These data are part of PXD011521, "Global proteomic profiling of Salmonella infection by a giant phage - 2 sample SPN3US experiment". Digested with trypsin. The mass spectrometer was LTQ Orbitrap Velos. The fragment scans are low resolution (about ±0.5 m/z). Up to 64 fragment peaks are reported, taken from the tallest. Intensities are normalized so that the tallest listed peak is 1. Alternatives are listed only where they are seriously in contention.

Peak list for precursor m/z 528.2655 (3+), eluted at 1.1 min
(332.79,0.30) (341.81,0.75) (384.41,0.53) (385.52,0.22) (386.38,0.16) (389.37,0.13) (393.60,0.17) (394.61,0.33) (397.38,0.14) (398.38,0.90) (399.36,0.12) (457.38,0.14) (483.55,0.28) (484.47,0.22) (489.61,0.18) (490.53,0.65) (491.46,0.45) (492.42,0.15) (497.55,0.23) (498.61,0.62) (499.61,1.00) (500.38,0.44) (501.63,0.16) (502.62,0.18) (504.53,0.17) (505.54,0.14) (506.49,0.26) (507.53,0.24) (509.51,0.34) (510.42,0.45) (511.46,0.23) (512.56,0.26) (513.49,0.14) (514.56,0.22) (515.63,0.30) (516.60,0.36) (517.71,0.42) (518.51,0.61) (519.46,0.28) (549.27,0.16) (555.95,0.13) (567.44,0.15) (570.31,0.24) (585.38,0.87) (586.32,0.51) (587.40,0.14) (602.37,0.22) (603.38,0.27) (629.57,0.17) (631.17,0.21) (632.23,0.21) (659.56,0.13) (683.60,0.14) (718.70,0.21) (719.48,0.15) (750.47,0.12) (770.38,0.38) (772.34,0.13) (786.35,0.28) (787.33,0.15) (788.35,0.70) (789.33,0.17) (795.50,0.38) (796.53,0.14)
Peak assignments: 499.61 [b8++ or y7++], 398.38 [b7++], 585.38 [b5+], 341.81 [b6++], 788.35 [y5+], 586.32 [y4+], 795.50 [b7+], 789.33 [y5+ iso1], 796.53 [b7+ iso1], 457.38 [y3+], 587.40 [y4+ iso1]
Hits:
1. LRDLSPLW[Oxidation]EM[Oxidation]YK (confidence 70%)
2. other (confidence 30%)